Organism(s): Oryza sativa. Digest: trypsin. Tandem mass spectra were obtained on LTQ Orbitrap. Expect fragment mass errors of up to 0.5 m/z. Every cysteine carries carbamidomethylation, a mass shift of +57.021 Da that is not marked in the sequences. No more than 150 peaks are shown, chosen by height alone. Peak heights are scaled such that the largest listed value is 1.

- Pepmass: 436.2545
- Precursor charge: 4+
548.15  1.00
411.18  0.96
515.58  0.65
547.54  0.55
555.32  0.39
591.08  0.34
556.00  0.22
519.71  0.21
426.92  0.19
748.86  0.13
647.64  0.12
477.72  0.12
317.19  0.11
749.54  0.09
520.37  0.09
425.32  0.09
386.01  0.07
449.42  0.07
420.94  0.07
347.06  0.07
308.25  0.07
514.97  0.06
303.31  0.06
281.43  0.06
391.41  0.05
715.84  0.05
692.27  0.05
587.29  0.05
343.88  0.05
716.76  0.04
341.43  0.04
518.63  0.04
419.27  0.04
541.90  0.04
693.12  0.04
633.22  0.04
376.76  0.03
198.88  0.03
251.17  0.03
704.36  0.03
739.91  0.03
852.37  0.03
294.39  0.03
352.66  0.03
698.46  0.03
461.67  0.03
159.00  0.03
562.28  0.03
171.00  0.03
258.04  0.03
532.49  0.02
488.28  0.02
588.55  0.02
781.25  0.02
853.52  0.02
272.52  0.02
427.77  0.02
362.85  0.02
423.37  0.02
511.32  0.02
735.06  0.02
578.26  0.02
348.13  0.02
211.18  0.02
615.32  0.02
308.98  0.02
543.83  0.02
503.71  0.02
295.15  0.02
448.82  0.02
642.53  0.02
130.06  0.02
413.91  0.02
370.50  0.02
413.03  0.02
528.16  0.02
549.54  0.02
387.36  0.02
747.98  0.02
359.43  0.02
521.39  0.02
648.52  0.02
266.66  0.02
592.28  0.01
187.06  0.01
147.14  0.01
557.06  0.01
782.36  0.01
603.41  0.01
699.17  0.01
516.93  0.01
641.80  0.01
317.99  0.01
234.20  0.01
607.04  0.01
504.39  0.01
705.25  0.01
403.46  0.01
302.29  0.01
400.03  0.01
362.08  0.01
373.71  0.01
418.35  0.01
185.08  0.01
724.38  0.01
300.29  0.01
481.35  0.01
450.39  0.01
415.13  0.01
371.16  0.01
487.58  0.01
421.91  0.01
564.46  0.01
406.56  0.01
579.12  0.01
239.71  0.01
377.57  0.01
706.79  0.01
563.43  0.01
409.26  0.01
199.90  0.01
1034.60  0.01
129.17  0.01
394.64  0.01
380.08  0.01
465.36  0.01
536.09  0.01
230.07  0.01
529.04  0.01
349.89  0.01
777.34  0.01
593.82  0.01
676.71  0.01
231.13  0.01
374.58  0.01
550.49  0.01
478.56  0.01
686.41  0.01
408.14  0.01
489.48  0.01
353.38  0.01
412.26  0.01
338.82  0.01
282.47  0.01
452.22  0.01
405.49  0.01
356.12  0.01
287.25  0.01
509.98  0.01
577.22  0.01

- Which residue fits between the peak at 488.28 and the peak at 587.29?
  A residue mass of 99.07, that of valine (V), matches the observed gap of 99.01.

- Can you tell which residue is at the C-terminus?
  K (lysine).

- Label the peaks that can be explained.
  y(14)+++ = 515.58, y(10)++ = 555.32, y(11)++ = 591.08, y(9)++ = 519.71, y(8)++ = 426.92, b(14)++ = 748.86, y(12)++ = 647.64, y(13)+++ = 477.72, b(6)++ = 317.19, b(4) = 449.42, y(5) = 587.29, b(7) = 704.36, y(8) = 852.37, imm(W) = 159.00, b(5) = 562.28, y(4) = 488.28, b(7) 13C = 705.25, b(4) 13C = 450.39, b(5) 13C = 563.43

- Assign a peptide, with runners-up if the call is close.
  TPLHLAAWAGHVELVK
How sure: firm

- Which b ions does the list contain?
  b4, b5, b6, b7 and b14.

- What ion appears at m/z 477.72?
  The m/z 477.72 peak is y(13)+++, meaning the last 13 residues (HLAAWAGHVELVK), charge 3+.